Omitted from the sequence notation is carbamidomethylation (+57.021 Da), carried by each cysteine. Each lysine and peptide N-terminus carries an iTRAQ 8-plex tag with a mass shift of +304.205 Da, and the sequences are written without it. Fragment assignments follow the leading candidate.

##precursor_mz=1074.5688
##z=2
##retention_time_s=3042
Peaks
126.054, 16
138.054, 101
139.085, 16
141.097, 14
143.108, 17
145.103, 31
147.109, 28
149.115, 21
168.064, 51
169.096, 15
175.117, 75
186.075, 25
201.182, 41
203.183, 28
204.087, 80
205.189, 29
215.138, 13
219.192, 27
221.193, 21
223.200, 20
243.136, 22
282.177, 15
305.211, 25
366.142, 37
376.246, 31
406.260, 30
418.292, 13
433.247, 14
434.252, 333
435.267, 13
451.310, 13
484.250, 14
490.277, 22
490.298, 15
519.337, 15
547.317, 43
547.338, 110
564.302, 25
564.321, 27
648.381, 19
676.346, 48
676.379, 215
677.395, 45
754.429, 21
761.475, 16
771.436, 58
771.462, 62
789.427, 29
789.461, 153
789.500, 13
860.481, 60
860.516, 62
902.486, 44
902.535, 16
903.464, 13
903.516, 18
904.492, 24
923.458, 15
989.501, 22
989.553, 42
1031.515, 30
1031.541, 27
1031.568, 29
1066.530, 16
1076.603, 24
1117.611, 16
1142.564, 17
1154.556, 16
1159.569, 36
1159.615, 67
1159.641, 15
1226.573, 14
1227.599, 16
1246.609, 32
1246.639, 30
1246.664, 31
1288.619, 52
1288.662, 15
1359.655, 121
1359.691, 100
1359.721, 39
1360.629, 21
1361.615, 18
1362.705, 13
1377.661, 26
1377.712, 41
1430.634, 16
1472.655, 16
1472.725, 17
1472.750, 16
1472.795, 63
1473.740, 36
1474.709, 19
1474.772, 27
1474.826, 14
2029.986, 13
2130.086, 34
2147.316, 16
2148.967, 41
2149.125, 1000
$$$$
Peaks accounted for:
y1 +R 175.117
y4 +MAL 490.277
y7 +PAL 771.462
y8 +M 902.486
y9 +E 1031.541
y10 +Q 1159.615
y11 +E 1288.619
y12 +A 1359.691
y13 +I 1472.750
b1 +E 434.252
b2 +I 547.338
b3 +E 676.379
b4 +I 789.461
b5 +A 860.516
b6 +E 989.553
b7 +Q 1117.611
b8 +E 1246.639
b9 +M 1377.712
y7-NH3 754.429
y10-NH3 1142.564
a1 406.260
a2 519.337
a3 648.381
intact tag 305.211
Candidate: EIEIAEQEMPALMALR - confident
Mods: only the fixed ones | Bond coverage: 11 of 15 | Protein match: S-adenosyl-L-homocysteine hydrolase NAD binding domain-containing protein (AHCYL2, A0ABI7WU73) | Taxon: Felis catus | Order taken from the database: P10-L12, M13-L15

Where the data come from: Sampled organism(s): Felis catus. Recorded for this sample: time: 7 days post-infection. The sample was digested using trypsin. Instrument for these spectra: TripleTOF 5600.